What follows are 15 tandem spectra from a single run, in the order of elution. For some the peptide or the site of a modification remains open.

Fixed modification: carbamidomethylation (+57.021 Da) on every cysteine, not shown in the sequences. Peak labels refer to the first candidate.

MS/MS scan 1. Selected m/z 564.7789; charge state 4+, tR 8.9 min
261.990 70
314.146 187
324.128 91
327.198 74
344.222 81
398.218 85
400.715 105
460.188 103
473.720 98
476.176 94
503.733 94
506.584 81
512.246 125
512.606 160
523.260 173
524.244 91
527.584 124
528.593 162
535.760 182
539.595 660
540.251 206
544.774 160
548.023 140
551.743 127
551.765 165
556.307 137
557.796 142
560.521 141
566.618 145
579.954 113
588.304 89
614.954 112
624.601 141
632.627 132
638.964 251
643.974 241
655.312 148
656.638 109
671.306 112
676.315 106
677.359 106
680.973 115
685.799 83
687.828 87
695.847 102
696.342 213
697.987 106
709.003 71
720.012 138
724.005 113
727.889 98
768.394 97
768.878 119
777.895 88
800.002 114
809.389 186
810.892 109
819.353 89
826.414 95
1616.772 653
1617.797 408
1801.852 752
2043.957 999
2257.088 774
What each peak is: no assignments
Suggested sequence: no confident match

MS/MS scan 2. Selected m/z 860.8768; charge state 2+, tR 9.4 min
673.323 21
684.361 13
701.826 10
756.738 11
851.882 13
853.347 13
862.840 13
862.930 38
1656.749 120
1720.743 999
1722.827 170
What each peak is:
673.323 y6
701.826 y12^2+
851.882 p-H2O^2+
1720.743 p
Suggested sequence: (+42.01)-M(+15.99)EETRDEVGPSEQR - uncertain, 60%

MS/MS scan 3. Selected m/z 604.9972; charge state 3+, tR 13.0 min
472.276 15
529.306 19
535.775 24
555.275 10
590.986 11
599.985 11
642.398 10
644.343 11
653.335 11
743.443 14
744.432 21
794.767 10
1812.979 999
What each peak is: no assignments
Suggested sequence: none found

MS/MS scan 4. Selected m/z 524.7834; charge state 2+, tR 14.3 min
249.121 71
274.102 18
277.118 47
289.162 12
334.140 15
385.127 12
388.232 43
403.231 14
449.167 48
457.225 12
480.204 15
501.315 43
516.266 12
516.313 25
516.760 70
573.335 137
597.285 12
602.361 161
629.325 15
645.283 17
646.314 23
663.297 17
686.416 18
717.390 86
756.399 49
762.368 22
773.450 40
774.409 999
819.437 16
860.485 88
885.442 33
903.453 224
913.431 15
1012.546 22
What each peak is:
403.231 y3 +VER
516.313 y4 +I
573.335 y5 +G
686.416 y6 +I
773.450 y7 +S
860.485 y8 +S
516.266 p-NH3^2+
Suggested sequence: STSSIGIVER - probable, 90%
Another precursor seems to contribute: FEGDTLVNR/2 at m/z 525.76, with b2 277.118, y2 289.162, b3 334.140, y3 388.232, b4 449.167, y4 501.315, y5 602.361, b6 663.297, y6 717.390, b7 762.368, y7 774.409, y8 903.453

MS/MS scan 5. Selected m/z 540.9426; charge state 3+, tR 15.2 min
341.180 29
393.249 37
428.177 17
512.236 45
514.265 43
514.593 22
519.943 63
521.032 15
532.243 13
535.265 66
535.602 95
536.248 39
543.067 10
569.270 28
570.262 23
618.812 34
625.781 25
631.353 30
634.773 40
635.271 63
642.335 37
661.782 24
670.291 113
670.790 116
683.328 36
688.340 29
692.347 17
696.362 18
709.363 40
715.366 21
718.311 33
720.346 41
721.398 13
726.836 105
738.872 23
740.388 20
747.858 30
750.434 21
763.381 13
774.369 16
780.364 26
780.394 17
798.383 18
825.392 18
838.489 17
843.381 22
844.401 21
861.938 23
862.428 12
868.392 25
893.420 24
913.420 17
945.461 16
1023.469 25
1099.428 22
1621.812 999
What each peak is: no assignments
Suggested sequence: no reliable match

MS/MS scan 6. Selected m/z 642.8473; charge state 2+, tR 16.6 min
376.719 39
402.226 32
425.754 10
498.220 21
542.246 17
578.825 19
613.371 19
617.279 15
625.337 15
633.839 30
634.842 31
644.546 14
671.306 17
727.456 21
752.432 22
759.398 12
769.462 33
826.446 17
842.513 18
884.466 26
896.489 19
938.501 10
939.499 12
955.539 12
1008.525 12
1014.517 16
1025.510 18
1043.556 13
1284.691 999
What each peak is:
769.462 y6
955.539 y8 +AD
752.432 y6-NH3
376.719 y6-NH3^2+
938.501 y8-NH3
498.220 b5-H2O
633.839 p-H2O^2+
1284.691 p
Suggested sequence: ELSADEIVRPR - uncertain, 60%

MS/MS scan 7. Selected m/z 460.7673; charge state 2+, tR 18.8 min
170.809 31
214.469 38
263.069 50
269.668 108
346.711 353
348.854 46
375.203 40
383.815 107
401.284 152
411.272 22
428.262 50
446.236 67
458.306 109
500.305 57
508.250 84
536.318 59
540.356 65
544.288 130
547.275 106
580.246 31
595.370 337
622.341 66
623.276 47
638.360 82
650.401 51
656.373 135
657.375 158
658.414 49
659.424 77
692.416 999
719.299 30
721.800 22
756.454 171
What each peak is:
401.284 y3 +LLR
595.370 y5 +GH
692.416 y6 +P
346.711 y6^2+
Suggested sequence: DLPGHLLR - outside chance, 35%

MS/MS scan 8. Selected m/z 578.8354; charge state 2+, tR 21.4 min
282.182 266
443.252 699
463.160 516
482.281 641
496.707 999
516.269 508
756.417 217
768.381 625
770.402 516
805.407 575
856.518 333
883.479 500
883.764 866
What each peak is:
856.518 y7
770.402 b7
883.479 b8 +L
Suggested sequence: GDKELNLLVR - favoured, 70%

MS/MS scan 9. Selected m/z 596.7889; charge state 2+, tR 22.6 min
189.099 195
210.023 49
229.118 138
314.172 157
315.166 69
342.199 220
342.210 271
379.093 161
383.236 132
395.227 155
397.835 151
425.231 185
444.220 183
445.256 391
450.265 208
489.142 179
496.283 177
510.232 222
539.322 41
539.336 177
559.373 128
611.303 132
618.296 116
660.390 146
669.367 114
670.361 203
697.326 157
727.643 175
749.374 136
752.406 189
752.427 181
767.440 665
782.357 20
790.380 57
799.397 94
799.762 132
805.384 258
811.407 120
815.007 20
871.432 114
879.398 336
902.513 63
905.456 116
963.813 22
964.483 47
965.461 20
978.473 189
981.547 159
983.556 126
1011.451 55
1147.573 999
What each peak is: no assignments
Suggested sequence: no reliable match

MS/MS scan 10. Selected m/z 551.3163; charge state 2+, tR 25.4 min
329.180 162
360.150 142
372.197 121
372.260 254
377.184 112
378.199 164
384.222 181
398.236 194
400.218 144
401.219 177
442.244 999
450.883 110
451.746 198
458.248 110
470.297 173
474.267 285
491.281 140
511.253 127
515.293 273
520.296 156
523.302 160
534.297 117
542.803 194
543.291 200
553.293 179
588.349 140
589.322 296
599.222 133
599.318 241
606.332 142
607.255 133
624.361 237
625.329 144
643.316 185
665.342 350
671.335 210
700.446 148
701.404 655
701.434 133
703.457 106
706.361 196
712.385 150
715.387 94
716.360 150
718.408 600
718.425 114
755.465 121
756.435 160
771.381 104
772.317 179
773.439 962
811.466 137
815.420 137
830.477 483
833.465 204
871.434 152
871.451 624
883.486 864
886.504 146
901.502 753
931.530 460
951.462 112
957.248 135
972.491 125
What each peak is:
378.199 y4
491.281 y5 +I
718.408 y7 +LN
931.530 y9 +VN
384.222 b4
811.466 b8
815.420 y8-NH3
542.803 p-NH3^2+
Suggested sequence: GLVNLNISGSK - favoured, 70%

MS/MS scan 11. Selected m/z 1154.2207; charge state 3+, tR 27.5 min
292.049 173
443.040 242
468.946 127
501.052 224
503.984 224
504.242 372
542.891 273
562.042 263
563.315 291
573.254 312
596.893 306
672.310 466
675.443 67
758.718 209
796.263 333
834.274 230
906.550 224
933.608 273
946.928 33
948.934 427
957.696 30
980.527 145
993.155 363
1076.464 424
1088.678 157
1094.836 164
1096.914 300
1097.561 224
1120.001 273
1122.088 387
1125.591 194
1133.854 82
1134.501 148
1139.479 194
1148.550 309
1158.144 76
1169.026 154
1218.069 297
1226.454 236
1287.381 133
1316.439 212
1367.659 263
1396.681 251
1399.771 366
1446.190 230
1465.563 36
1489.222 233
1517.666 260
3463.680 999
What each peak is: no assignments
Suggested sequence: unassigned

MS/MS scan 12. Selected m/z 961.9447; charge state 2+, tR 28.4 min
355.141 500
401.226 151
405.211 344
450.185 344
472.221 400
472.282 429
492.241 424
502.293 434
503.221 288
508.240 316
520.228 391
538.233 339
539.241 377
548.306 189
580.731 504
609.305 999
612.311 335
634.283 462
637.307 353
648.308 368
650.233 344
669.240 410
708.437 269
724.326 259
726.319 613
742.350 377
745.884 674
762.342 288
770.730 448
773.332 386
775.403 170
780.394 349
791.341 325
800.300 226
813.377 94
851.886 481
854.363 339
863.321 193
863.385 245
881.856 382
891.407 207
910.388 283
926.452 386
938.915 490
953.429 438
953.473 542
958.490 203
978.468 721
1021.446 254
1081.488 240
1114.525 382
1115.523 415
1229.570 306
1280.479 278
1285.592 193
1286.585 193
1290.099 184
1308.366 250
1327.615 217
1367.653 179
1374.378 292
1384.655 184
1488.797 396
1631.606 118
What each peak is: no assignments
Suggested sequence: unidentified

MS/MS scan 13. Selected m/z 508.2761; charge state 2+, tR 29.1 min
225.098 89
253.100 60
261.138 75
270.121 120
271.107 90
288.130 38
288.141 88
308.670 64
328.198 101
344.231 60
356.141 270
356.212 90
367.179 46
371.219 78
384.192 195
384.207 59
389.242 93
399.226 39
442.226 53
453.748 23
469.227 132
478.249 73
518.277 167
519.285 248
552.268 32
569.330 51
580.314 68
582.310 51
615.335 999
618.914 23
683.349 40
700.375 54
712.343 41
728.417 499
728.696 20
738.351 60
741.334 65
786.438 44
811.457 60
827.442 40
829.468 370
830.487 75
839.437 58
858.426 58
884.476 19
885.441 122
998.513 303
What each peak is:
389.242 y3 +ELK
518.277 y4 +E
615.335 y5 +P
728.417 y6 +I
829.468 y7 +T
288.130 b2 +WT
811.457 y7-H2O
270.121 b2-H2O
738.351 b6-H2O
469.227 int. IPEE
Suggested sequence: WTIPEELK - probable, 95%

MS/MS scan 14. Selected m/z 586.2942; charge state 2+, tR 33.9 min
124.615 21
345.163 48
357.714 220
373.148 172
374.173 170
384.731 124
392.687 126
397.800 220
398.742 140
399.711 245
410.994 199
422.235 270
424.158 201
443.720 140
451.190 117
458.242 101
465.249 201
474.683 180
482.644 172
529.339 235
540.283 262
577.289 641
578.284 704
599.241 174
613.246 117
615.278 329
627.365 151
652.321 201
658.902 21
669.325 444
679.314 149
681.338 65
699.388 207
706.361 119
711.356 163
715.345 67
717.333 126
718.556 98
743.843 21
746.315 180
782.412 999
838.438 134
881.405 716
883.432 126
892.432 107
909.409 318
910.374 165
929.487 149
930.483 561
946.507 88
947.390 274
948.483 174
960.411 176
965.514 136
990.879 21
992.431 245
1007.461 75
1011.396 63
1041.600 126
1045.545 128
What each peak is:
540.283 y4
669.325 y5 +E
782.412 y6 +L
929.487 y7 +F
465.249 y7^2+
373.148 b3-NH3
615.278 b5-NH3
746.315 b6-NH3
1007.461 b8-H2O
577.289 p-H2O^2+
374.173 int. LEM
Suggested sequence: QNFLEMYVK - uncertain, 60%

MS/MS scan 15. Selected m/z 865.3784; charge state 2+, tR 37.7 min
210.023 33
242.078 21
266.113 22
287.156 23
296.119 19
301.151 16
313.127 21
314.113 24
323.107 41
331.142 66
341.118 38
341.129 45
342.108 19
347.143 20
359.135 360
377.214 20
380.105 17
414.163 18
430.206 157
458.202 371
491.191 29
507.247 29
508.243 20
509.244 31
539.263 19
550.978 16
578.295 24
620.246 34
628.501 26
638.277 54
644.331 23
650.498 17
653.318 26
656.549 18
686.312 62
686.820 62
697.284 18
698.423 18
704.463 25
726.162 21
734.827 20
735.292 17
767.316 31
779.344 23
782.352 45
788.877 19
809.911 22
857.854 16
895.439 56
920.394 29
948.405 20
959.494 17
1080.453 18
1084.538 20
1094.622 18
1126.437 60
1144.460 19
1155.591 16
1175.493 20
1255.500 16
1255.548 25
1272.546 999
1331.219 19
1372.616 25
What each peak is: no assignments
Suggested sequence: no confident match

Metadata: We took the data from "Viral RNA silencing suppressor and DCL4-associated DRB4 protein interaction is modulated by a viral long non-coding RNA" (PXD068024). The biological material was derived from Nicotiana benthamiana. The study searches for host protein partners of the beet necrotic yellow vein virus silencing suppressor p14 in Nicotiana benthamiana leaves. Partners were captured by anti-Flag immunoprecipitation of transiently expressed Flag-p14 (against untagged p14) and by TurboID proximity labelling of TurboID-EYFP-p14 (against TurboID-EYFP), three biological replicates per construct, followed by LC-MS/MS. Recorded for this sample: material: leaf; treatment: TurboID-EYFP-p14 (bait); extract: streptavidin enrichment of biotinylated proteins; dose: 200 µM biotin; time: 40 h post-infiltration plus 6 h biotin; method: timsTOF Pro 2, DDA. Peptides were produced with trypsin as the protease.